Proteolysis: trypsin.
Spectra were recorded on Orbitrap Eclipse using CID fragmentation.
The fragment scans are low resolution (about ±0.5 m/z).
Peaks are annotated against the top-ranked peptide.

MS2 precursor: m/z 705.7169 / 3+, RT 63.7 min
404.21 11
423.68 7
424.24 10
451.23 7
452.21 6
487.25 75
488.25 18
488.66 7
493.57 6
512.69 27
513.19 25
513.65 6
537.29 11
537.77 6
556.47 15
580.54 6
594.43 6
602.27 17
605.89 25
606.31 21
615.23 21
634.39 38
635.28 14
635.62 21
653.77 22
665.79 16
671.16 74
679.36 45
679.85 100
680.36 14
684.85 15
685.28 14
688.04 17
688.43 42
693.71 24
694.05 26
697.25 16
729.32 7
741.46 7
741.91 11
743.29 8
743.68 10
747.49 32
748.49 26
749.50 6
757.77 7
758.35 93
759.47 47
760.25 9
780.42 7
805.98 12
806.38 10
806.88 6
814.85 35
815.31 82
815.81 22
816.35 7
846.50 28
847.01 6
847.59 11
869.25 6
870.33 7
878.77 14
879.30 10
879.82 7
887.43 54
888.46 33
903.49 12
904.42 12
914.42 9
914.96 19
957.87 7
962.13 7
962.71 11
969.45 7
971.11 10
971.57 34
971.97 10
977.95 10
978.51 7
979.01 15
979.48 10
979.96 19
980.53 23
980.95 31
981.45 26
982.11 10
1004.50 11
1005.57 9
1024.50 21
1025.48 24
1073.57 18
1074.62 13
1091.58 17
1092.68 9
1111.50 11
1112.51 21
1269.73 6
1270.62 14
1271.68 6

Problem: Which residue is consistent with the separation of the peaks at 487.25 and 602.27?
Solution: With a residue mass of 115.03, aspartate (D) matches the gap of 115.02.

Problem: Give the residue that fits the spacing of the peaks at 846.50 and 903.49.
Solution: Gap 56.99: glycine (G), residue mass 57.02.

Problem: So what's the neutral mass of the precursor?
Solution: From (m/z − 1.00728) × 3 we get 2114.129 Da.

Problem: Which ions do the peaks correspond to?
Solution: b1 = 404.21, y4 = 487.25, y4 M+1 = 488.25, y9++ = 512.69, y10++ = 556.47, y5 = 602.27, b3 = 634.39, b10++ = 679.85, y13++ = 684.85, b4 = 747.49, y7 = 758.35, y7 M+1 = 759.47, y15++ or b13-H2O++ = 805.98, b13++ = 815.31, b5 = 846.50, y8 = 887.43, y8 M+1 = 888.46, b6 = 903.49, b15++ = 914.96, b16-H2O++ = 962.13, b16++ = 971.11, b7 = 1004.50, y9 = 1024.50, b8-H2O = 1073.57, b8-H2O M+1 = 1074.62, b8 = 1091.58, b8 M+1 = 1092.68, y10 = 1111.50, y12 = 1269.73

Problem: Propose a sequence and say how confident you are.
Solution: [TMTpro]-VTEIVGTSHEGVDQAIR
ID confidence: 0.99
Also possible: none

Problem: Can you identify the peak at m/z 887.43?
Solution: m/z 887.43 is identified as y8, representing the last 8 residues (EGVDQAIR), charge 1+.

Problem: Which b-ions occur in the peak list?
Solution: b1, b3, b4, b5, b6, b7, b8, b10, b13, b15 and b16.

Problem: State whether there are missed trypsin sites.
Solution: None were missed.

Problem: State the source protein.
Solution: Dodecin (COG3360) Flavin-binding (KY5_7463c, A0A291QL89), residues 8 to 24.